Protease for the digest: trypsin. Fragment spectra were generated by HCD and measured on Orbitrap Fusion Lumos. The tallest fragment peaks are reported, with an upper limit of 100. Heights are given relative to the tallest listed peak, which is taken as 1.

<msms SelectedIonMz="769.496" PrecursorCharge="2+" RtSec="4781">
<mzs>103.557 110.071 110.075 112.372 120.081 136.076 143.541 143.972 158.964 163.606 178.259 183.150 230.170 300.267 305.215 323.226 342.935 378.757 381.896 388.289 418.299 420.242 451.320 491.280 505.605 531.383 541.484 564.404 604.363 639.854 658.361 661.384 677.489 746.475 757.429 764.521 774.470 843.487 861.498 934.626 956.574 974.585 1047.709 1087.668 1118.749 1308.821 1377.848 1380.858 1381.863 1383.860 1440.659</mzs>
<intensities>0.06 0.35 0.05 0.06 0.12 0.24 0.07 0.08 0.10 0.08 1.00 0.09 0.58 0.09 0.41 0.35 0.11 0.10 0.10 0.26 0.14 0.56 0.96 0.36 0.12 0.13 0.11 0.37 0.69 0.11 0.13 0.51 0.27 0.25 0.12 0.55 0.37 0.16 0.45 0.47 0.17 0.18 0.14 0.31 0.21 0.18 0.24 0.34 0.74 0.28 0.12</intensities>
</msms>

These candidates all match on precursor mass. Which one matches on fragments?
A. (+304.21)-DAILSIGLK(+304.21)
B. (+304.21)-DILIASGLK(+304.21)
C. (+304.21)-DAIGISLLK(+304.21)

C, peptide (+304.21)-DAIGISLLK(+304.21). Compare the matched b and y ions: 10 for A, 6 for B and 15 for C.

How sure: 0.99
Labelled peaks: 305.215 = intact tag | 420.242 = b(1) | 451.320 = y(1) | 491.280 = b(2) | 564.404 = y(2) | 604.363 = b(3) | 661.384 = b(4) | 677.489 = y(3) | 746.475 = a(5) | 764.521 = y(4) | 774.470 = b(5) | 843.487 = b(6)-H2O | 861.498 = b(6) | 934.626 = y(6) | 956.574 = b(7)-H2O | 974.585 = b(7) | 1047.709 = y(7) | 1087.668 = b(8) | 1118.749 = y(8)